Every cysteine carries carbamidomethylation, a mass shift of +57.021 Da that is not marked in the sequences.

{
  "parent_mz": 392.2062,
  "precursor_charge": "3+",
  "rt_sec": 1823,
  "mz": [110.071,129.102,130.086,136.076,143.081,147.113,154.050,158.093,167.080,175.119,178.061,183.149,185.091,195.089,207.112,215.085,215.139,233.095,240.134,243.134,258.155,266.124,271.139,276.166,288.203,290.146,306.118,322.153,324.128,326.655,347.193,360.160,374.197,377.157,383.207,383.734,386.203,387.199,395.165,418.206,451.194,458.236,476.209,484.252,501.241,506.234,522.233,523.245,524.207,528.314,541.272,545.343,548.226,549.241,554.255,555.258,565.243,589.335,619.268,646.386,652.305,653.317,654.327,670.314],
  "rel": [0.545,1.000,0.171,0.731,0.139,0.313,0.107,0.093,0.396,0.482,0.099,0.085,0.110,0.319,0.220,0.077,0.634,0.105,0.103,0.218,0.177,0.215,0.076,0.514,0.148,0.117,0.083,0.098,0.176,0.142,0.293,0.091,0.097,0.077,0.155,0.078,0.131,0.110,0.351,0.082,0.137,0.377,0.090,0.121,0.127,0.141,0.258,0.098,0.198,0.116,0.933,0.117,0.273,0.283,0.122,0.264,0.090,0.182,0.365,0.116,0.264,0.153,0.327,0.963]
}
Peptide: QKEEEDKLR
Confidence: about even, 50%
Alternatives: GHAKCVEFVK [less likely, 15%]
More than one peptide fits the precursor and some of the fragments.
Peak assignments for the leading candidate: 175.119 is y1, 288.203 is y2, 386.203 is b3, 158.093 is y1-NH3, 240.134 is b2-NH3, 185.091 is b3-NH3 2+

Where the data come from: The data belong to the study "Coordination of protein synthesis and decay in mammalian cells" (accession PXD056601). The biological source of the sample is Mus musculus. The sample was digested using trypsin. MS/MS on Orbitrap Exploris 480, fragmentation by HCD.